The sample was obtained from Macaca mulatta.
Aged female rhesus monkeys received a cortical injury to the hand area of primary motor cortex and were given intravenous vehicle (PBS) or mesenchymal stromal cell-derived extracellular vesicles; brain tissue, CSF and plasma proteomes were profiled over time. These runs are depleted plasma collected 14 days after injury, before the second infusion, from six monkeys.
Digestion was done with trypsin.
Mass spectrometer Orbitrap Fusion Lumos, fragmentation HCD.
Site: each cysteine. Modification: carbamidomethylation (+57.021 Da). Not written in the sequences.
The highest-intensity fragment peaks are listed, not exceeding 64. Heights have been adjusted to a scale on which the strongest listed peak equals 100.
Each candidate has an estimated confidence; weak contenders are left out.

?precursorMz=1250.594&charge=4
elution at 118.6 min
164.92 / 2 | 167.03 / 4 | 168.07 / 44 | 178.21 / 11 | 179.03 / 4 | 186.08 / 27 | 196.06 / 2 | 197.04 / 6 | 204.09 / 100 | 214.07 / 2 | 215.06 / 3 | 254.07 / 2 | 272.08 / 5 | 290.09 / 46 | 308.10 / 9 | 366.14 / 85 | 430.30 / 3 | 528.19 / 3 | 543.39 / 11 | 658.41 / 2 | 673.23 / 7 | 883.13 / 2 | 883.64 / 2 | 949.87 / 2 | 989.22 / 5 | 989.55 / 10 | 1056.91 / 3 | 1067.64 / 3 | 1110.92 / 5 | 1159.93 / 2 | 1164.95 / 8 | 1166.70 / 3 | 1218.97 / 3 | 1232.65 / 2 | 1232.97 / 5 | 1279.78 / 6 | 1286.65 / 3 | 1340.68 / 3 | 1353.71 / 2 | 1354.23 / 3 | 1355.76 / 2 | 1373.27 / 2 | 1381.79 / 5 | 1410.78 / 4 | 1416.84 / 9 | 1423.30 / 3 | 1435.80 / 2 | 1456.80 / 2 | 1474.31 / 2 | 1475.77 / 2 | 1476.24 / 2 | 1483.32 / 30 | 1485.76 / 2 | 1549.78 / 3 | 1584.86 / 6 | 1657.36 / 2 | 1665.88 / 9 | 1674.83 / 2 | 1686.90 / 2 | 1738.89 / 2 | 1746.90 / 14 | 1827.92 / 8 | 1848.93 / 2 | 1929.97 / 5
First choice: KQLVEIEKVVLHPN(+2236.76)YSQVDIGLIK
Confidence in the match: strong, 90%
Mods: an N-glycan of composition HexNAc4Hex5NeuGc2 on N14
Monoisotopic mass: 4998.3365 Da
Intensity explained: 79%
Backbone bonds with an ion: 7 of 23
Order taken from the database: K1-V9, P13-V18, G21-K24
Fragment assignments: 430.30 = y4; 543.39 = y5 +I; 658.41 = y6 +D; 1067.64 = b9; 1166.70 = b10 +V; 1279.78 = b11 +L; 1416.84 = b12 +H; 1232.65 = y11-NH3; 168.07 = HexNAc-2H2O oxonium; 186.08 = HexNAc-H2O oxonium; 204.09 = HexNAc oxonium; 290.09 = NeuGc-H2O oxonium; 308.10 = NeuGc oxonium; 366.14 = HexHexNAc oxonium; 528.19 = Hex2HexNAc oxonium; 989.22 = Y1^3; 1056.91 = Y2^3; 1110.92 = Y3^3; 1164.95 = Y4^3; 1218.97 = Y5^3; 1381.79 = Y0^2; 1483.32 = Y1^2; 1584.86 = Y2^2; 1665.88 = Y3^2; 1746.90 = Y4^2; 989.55 = Y1^3 13C